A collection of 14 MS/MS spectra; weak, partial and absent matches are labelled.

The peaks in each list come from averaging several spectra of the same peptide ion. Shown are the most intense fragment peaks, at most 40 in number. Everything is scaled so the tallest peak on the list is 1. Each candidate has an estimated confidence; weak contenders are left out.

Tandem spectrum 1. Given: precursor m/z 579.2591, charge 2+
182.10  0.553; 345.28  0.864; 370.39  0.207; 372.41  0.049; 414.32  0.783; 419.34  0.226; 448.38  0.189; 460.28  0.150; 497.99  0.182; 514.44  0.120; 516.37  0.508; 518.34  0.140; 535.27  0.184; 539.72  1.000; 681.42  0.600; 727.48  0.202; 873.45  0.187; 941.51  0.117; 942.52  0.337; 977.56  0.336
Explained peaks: 182.10 (y1) | 345.28 (y2) | 873.45 (y7) | 414.32 (b4) | 727.48 (y6-NH3) | 681.42 (b7-H2O)
Peptide: GINEDGINYY (90%)

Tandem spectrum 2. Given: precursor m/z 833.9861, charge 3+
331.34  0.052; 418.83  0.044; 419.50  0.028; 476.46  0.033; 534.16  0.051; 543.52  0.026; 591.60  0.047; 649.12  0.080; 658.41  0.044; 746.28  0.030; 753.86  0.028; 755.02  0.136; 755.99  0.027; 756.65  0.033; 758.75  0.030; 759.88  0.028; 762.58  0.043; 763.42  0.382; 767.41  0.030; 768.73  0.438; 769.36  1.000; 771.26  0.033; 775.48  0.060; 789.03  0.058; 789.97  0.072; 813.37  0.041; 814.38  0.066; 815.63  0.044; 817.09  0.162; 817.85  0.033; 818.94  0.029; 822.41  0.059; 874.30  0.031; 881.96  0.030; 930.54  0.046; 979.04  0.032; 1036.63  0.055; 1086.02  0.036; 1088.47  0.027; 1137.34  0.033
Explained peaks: 331.34 (y2) | 418.83 (y6²⁺) | 649.12 (y10²⁺) | 755.02 (y12²⁺) | 658.41 (b5) | 775.48 (b12²⁺) | 930.54 (y15-H3PO4²⁺) | 979.04 (b16-H3PO4²⁺)
Peptide: [Dimethyl]-QK[Dimethyl]DDDS[Phospho]S[Phospho]PDDDDDYNIDRK[Dimethyl] (98%)

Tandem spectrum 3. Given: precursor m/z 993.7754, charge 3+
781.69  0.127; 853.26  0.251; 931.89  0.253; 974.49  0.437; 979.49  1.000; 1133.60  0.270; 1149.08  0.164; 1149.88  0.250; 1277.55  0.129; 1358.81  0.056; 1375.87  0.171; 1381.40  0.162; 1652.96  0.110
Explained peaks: 1133.60 (y10) | 1652.96 (y15) | 1149.08 (y20²⁺) | 853.26 (b13²⁺) | 931.89 (b16-H3PO4²⁺)
Peptide: [Dimethyl]-T[Phospho]RDSDEEDRDYDVAALANNLSQAFR (30%); or [Dimethyl]-TRDS[Phospho]DEEDRDYDVAALANNLSQAFR (25%)
The doubt is over which residue is modified.

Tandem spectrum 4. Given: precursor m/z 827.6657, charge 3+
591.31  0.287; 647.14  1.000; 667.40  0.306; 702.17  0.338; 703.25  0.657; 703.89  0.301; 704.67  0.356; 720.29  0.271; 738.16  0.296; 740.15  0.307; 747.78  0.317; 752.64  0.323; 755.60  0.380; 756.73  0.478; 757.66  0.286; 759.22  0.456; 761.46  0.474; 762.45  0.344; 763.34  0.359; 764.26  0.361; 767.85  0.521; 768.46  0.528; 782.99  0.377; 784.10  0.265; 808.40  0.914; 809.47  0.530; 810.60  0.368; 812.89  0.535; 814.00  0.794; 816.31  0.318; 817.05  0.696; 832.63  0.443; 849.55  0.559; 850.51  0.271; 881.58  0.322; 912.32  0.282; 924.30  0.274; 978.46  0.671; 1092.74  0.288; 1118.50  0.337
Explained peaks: 591.31 (y5) | 720.29 (y6) | 849.55 (y7) | 978.46 (y8) | 667.40 (b6) | 924.30 (b9) | 752.64 (b14²⁺) | 817.05 (b15²⁺) | 881.58 (b16²⁺) | 1118.50 (b20²⁺) | 767.85 (b15-H3PO4²⁺) | 832.63 (b16-H3PO4²⁺) | 850.51 (y7 iso1)
Peptide: [Dimethyl]-AHEGEDEGAGLS[Phospho]ELEEEDDDAK[Dimethyl] (90%)

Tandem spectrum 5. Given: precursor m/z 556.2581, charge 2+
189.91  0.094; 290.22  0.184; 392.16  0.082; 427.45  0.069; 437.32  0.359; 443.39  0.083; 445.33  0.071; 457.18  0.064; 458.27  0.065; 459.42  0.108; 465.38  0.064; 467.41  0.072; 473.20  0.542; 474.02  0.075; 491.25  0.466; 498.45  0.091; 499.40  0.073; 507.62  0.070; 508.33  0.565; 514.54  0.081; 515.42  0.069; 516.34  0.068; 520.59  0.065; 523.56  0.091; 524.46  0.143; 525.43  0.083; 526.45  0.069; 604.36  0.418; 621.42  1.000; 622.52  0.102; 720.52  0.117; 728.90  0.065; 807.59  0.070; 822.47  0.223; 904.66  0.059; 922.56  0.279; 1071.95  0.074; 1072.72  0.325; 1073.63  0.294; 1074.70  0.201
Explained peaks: 290.22 (y2) | 437.32 (y3) | 508.33 (y4) | 621.42 (y5) | 720.52 (y6) | 807.59 (y7) | 922.56 (y8) | 392.16 (b3) | 491.25 (b4) | 604.36 (b5) | 822.47 (b7) | 904.66 (y8-H2O) | 473.20 (b4-H2O) | 474.02 (b4-H2O iso1) | 622.52 (y5 iso1)
Peptide: [Acetyl]-M[Oxidation]DSVIAFDR (99%)

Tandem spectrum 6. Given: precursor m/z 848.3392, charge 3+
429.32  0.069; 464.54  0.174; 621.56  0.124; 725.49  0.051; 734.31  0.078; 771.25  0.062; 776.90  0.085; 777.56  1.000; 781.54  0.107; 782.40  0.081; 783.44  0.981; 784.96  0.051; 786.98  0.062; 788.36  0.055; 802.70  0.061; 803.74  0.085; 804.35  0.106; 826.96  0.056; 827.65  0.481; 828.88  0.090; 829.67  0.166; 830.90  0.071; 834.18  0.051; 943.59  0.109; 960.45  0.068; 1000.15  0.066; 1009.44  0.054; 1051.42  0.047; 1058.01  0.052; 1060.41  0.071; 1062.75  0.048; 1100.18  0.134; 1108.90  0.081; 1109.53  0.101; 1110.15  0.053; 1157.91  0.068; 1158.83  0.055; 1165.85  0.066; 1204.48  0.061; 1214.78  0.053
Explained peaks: 1058.01 (y17²⁺) | 1157.91 (y19²⁺) | 1214.78 (y20²⁺) | 429.32 (b4) | 960.45 (b9) | 1204.48 (b11) | 834.18 (b14²⁺) | 621.56 (y10-H3PO4²⁺) | 783.44 (y12-H2O²⁺) | 943.59 (y16-H3PO4²⁺) | 1108.90 (y19-H3PO4²⁺) | 777.56 (y20-H3PO4³⁺)
Peptide: [Dimethyl]-SIAEMGEVDEDS[Phospho]ES[Phospho]SAK[Dimethyl]EEEK[Dimethyl] (35%); or [Dimethyl]-SIAEMGEVDEDS[Phospho]ESS[Phospho]AK[Dimethyl]EEEK[Dimethyl] (30%); or [Dimethyl]-SIAEMGEVDEDSES[Phospho]S[Phospho]AK[Dimethyl]EEEK[Dimethyl] (20%)
The doubt is over which residue is modified.

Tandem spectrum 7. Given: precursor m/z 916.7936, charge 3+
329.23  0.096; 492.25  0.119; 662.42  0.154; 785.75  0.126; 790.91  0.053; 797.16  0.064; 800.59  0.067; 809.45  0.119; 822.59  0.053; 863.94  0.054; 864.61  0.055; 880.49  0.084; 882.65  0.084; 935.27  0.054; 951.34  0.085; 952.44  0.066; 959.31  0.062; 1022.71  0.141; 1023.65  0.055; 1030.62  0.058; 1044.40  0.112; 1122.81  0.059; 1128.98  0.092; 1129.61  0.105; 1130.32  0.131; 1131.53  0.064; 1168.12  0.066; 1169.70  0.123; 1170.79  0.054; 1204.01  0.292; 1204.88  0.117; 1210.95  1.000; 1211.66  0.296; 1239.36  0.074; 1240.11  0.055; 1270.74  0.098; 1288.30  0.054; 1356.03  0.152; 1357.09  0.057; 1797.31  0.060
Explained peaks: 329.23 (y3) | 492.25 (y4) | 662.42 (y6) | 809.45 (y7) | 880.49 (y8) | 951.34 (y9) | 1022.71 (y10) | 790.91 (y16²⁺) | 863.94 (b17²⁺) | 935.27 (b19²⁺) | 1044.40 (b21²⁺) | 1128.98 (b23²⁺) | 1210.95 (b24²⁺) | 1239.36 (b25²⁺) | 952.44 (y9 iso1) | 1023.65 (y10 iso1)
Peptide: GVW[Oxidation]PGDK[Dimethyl]LTGITGGDQ[Deamidated]VAAAM[Oxidation]GIYGPR (90%)

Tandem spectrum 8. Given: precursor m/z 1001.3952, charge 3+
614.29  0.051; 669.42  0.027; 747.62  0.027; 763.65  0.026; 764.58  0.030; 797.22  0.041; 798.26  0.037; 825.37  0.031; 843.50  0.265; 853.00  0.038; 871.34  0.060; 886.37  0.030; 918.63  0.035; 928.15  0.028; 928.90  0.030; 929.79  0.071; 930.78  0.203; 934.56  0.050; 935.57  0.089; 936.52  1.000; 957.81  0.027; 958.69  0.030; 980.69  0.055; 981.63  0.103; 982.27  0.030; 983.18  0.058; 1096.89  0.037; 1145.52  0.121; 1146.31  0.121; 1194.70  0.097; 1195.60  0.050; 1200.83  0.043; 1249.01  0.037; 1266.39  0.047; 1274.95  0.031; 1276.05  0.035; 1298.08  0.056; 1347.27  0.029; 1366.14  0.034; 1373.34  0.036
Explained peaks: 669.42 (y6) | 1146.31 (y19²⁺) | 1194.70 (y20²⁺) | 1373.34 (y23²⁺) | 918.63 (y16-H3PO4²⁺) | 983.18 (y17-H3PO4²⁺) | 1096.89 (y19-H3PO4²⁺) | 1145.52 (y20-H3PO4²⁺) | 936.52 (b15-H2O²⁺)
Peptide: [Dimethyl]-N[Deamidated]NVEEPEVEIES[Phospho]DS[Phospho]ETDVEGHQGDK[Dimethyl] (20%); or [Dimethyl]-NN[Deamidated]VEEPEVEIES[Phospho]DS[Phospho]ETDVEGHQGDK[Dimethyl] (20%); or [Dimethyl]-NN[Deamidated]VEEPEVEIESDS[Phospho]ET[Phospho]DVEGHQGDK[Dimethyl] (20%); or [Dimethyl]-NN[Deamidated]VEEPEVEIES[Phospho]DSET[Phospho]DVEGHQGDK[Dimethyl] (15%)
The doubt is over which residue is modified.

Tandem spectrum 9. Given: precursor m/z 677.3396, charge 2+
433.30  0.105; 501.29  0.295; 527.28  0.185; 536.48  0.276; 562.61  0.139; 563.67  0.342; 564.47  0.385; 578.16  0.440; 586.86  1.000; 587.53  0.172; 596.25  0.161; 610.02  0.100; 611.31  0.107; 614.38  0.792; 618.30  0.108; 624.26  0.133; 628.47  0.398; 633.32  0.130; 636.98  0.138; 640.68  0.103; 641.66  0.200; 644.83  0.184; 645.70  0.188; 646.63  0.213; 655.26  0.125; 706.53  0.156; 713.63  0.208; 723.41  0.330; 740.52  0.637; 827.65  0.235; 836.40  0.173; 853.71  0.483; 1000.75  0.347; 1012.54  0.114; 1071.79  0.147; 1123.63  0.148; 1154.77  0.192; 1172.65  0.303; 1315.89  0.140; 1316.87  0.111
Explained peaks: 501.29 (y4) | 614.38 (y5) | 713.63 (y6) | 827.65 (y7) | 1012.54 (y9) | 527.28 (b5) | 641.66 (b6) | 740.52 (b7) | 853.71 (b8) | 1000.75 (b9) | 1071.79 (b10) | 1172.65 (b11) | 1123.63 (y10-H2O) | 1154.77 (b11-H2O)
Peptide: VIENANVIM[Oxidation]ATY (99%)

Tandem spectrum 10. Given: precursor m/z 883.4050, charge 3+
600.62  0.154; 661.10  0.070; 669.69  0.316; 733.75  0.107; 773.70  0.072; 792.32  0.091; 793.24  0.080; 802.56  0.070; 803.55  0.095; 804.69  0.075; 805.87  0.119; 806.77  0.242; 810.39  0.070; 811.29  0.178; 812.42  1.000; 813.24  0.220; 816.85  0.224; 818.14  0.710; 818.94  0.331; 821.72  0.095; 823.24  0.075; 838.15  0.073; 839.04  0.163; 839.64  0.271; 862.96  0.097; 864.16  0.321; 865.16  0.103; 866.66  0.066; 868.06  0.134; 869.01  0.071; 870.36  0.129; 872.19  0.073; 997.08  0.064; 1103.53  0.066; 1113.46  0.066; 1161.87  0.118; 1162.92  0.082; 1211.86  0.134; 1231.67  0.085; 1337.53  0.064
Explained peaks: none
Peptide: no confident match

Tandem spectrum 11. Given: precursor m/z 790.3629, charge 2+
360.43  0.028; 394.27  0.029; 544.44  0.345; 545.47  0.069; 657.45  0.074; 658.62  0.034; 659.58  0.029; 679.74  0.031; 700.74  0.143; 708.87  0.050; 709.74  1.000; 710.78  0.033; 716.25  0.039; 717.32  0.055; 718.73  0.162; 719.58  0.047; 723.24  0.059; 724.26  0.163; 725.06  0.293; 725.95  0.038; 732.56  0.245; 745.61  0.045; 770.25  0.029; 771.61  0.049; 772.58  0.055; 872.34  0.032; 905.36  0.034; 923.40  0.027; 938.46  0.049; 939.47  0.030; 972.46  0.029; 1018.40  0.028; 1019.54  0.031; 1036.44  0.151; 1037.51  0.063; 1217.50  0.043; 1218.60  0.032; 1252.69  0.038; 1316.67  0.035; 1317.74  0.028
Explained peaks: 360.43 (y4) | 544.44 (y6) | 657.45 (y7) | 394.27 (b3) | 923.40 (b7) | 1036.44 (b8) | 1217.50 (y12-H3PO4) | 1316.67 (y13-H3PO4) | 905.36 (b7-H2O) | 938.46 (b8-H3PO4) | 1018.40 (b8-H2O) | 545.47 (y6 iso1) | 658.62 (y7 iso1) | 939.47 (b8-H3PO4 iso1) | 1037.51 (b8 iso1) | 1218.60 (y12-H3PO4 iso1) | 1317.74 (y13-H3PO4 iso1)
Peptide: [Dimethyl]-HVES[Phospho]M[Oxidation]SQLPSGAGK[Dimethyl] (95%)

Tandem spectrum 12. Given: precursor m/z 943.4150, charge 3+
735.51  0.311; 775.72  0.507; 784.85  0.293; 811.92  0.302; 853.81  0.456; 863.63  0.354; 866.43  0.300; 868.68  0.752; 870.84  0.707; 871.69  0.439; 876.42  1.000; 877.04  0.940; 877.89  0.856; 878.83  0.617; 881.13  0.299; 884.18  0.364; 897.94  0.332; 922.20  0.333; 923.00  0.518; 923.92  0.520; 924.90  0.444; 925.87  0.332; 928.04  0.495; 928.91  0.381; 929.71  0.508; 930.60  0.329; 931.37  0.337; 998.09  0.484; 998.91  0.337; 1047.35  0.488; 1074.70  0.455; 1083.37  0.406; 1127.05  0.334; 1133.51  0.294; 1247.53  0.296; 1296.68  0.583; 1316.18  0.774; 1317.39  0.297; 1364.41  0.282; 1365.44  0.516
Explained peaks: 775.72 (y15²⁺) | 1047.35 (y20²⁺) | 1296.68 (y26²⁺) | 1365.44 (y27²⁺) | 735.51 (b8) | 1133.51 (y23-H3PO4²⁺) | 1247.53 (y26-H3PO4²⁺)
Peptide: [Dimethyl]-AHGTAVGLPSEDDMGNS[Phospho]EVGHN[Deamidated]ALGAGR (70%); or [Dimethyl]-AHGTAVGLPSEDDMGN[Deamidated]S[Phospho]EVGHNALGAGR (15%)
The doubt is over which residue is modified.

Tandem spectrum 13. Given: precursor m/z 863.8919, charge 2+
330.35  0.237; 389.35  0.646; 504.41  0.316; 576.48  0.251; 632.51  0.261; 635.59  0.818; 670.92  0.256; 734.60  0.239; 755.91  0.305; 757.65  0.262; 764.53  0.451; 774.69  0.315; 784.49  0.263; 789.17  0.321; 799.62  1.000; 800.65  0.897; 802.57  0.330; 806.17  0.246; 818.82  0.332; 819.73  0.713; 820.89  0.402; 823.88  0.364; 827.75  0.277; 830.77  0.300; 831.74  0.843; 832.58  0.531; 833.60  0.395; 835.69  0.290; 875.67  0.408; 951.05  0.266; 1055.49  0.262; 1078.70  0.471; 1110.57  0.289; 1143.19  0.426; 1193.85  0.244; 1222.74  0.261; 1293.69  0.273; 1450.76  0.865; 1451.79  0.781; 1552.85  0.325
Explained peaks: 389.35 (y3) | 504.41 (y4) | 632.51 (y5) | 1078.70 (y9) | 1552.85 (b14)
Peptide: [Dimethyl]-GLAYDTSDDQ[Deamidated]QDITR (65%); or [Dimethyl]-GLAYDTSDDQQ[Deamidated]DITR (30%)
The doubt is over which residue is modified.

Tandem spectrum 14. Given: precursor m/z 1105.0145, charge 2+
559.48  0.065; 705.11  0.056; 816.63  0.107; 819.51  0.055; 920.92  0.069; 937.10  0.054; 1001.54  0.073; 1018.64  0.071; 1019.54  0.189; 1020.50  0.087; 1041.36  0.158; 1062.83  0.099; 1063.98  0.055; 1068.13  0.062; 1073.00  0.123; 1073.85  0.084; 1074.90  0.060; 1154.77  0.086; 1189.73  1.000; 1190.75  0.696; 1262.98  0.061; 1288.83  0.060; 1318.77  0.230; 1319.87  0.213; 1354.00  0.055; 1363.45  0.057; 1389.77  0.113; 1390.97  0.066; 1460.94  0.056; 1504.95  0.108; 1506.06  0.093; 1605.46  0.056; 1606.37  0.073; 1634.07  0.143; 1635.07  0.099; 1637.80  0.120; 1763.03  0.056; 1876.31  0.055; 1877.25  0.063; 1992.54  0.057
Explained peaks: 559.48 (y5) | 816.63 (y8) | 1189.73 (y11) | 1318.77 (y12) | 1389.77 (y13) | 1504.95 (y14) | 1634.07 (y15) | 1020.50 (b9) | 1190.75 (y11 iso1) | 1319.87 (y12 iso1) | 1390.97 (y13 iso1) | 1506.06 (y14 iso1) | 1635.07 (y15 iso1)
Peptide: VSQ[Deamidated]M[Oxidation]IEDAEPFEGEALLDAK (90%)

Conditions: In terms of species, the sample is from Arabidopsis thaliana. Fragmentation = CID. Fragments were measured at unit resolution, so match them within 0.5 m/z.